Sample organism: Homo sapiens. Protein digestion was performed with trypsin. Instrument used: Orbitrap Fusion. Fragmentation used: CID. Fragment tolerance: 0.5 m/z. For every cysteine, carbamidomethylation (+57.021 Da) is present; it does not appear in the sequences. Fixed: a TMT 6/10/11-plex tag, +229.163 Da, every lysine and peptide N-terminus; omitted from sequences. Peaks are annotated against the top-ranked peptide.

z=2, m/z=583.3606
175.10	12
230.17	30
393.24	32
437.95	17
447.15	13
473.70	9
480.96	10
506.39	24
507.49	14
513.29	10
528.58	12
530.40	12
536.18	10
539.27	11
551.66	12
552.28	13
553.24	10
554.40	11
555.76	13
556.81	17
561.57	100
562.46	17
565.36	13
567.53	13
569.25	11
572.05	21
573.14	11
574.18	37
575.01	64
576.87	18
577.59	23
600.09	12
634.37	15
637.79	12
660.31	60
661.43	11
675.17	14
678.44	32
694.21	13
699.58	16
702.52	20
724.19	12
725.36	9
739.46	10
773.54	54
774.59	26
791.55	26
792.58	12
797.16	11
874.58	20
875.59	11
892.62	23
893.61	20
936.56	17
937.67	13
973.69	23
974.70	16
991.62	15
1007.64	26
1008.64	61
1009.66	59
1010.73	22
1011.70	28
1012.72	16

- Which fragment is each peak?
  175.10	y_1
660.31	y_6
773.54	y_7
393.24	b_1
506.39	b_2
678.44	b_4
791.55	b_5
892.62	b_6
991.62	b_7
874.58	b_6-H2O
973.69	b_7-H2O
574.18	prec-H2O^2+
661.43	y_6 M+1
774.59	y_7 M+1
792.58	b_5 M+1
875.59	b_6-H2O M+1
974.70	b_7-H2O M+1

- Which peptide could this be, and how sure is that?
  YLATLTVR (99%)